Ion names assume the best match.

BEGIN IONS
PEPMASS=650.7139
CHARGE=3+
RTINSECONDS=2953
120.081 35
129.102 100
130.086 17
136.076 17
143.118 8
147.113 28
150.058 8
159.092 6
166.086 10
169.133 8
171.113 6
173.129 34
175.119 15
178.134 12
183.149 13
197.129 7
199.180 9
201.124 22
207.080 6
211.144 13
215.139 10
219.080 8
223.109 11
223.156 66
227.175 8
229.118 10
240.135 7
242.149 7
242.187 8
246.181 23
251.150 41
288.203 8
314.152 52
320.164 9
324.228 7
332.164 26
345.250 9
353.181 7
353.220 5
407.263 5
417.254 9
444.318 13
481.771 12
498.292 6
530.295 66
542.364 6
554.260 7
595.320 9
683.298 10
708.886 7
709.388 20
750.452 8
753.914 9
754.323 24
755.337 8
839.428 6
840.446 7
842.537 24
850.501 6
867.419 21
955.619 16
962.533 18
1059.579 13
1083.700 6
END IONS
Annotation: 147.11 (y1), 246.18 (y2), 345.25 (y3), 173.13 (y3^2), 444.32 (y4), 842.54 (y8), 955.62 (y9), 1083.70 (y10), 542.36 (y10^2), 850.50 (y16^2), 251.15 (b2), 554.26 (b5), 683.30 (b6), 867.42 (b8), 753.91 (b14^2), 129.10 (y1-H2O), 130.09 (y1-NH3), 223.16 (a2), 839.43 (a8)
ID: HISTDEALKLGILDVVVK
How sure: 99%
Modifications: none; Chemical formula: C88H152N22O27; Theoretical neutral mass: 1949.1197 Da; Backbone bonds with an ion: 10 of 17; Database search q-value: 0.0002; Taxon: Mus musculus; Precursor neutral mass: 1949.120 Da

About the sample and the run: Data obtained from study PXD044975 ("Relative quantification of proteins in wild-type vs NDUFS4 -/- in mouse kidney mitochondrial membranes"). Organism: Mus musculus. Sample conditions: material: kidney mitochondrial membranes; genotype: wild type; health: healthy; time: age 4-5 weeks. Enzyme: trypsin. Instrument: Q Exactive HF; fragmentation: HCD.